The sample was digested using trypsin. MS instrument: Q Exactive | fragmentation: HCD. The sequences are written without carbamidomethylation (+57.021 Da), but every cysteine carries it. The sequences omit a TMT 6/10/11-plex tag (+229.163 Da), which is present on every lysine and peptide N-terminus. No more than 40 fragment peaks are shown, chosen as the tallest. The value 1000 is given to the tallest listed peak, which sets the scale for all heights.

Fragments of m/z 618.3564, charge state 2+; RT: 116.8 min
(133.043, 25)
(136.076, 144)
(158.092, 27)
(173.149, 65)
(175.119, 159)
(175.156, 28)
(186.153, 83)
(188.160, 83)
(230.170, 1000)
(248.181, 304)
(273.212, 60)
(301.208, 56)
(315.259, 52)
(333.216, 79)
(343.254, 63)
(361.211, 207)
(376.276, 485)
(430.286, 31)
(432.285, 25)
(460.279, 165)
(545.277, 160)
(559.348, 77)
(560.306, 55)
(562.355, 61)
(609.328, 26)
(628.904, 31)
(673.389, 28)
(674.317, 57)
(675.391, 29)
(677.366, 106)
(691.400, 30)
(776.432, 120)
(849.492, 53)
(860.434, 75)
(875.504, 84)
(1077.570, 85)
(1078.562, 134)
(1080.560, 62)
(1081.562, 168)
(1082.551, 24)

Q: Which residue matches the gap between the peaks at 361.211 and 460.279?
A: Observed 99.068, residue mass 99.068, matched to valine (V).

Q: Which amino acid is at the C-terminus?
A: Lysine, symbol K.

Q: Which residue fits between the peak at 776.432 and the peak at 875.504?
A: The gap is 99.072, which matches valine (V), residue mass 99.068.

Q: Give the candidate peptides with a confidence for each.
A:
  MVVGEDK	90%

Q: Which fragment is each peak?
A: intact tag 230.170; a1 333.216; b1 361.211; y1 376.276; a2 432.285; b2 460.279; b3 559.348; y4 677.366; y5 776.432; b6 860.434; y6 875.504

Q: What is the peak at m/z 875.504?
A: That's y6 at m/z 875.504, in other words the last 6 residues (VVGEDK), charge 1+.

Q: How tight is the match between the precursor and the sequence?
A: The calculated m/z comes out at 618.3571, for an error of -1.2 ppm.

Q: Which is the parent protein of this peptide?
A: Phosphatidate cytidylyltransferase, mitochondrial (TAMM41, Q96BW9), residues 192 to 198.